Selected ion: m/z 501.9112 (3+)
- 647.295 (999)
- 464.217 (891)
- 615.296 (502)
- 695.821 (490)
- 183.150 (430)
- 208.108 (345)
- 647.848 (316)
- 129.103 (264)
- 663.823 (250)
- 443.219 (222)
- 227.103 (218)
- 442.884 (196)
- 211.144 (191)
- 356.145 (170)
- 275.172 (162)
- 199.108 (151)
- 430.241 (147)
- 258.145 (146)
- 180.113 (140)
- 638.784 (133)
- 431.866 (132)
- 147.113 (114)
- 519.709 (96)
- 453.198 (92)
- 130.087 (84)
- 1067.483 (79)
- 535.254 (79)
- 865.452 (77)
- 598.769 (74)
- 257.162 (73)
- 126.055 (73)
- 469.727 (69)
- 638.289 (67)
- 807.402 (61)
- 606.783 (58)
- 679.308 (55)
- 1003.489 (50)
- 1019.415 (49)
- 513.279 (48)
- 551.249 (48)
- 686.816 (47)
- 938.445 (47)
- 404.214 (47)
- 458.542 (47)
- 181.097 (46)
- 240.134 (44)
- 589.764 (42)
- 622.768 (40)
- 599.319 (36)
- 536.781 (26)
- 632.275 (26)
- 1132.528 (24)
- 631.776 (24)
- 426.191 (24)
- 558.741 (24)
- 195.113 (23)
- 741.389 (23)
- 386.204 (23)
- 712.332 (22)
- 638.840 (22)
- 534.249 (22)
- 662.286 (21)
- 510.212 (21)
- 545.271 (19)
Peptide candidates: {"IPPEEMKQM[Oxidation]EQK": 0.99}
PTMs: oxidation on M9 | Explained intensity: 74% | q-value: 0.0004 | Taxon: Homo sapiens | Observed mass: 1502.712 Da | Residues whose order the peaks leave open: none
Fragment ions: 147.113: y1, 275.172: y2, 404.214: y3, 551.249: y4, 679.308: y5, 807.402: y6, 938.445: y7, 469.727: y7 2+, 1067.483: y8, 534.249: y8 2+, 598.769: y9 2+, 647.295: y10 2+, 431.866: y10 3+, 695.821: y11 2+, 464.217: y11 3+, 211.144: b2, 129.103: y1-H2O, 130.087: y1-NH3, 257.162: y2-H2O, 258.145: y2-NH3, 386.204: y3-H2O, 662.286: y5-NH3, 1003.489: y8-CH4SO, 1132.528: y9-CH4SO, 589.764: y9-H2O 2+, 615.296: y10-CH4SO 2+, 638.289: y10-H2O 2+, 638.784: y10-NH3 2+, 663.823: y11-CH4SO 2+, 686.816: y11-H2O 2+, 183.150: a2, 195.113: internal PP, 199.108: internal PE-CO, 227.103: internal PE, 356.145: internal PEE, 453.198: internal PPEE, 712.332: internal PPEEMK

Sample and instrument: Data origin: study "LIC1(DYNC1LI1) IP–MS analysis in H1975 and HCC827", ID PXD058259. Species sampled: Homo sapiens. Immunoprecipitation-mass spectrometry was used to identify proteins that interact with the dynein light intermediate chain LIC1 (DYNC1LI1) in non-small-cell lung cancer cell lines. V5-tagged LIC1 was pulled down from HCC827 and NCI-H1975 cells and compared with IgG control pull-downs. Sample conditions: strain: HCC827; material: cell lysate immunoprecipitate; extract: anti-V5 immunoprecipitation, in-gel digest. Digested with trypsin. Fragmented using HCD.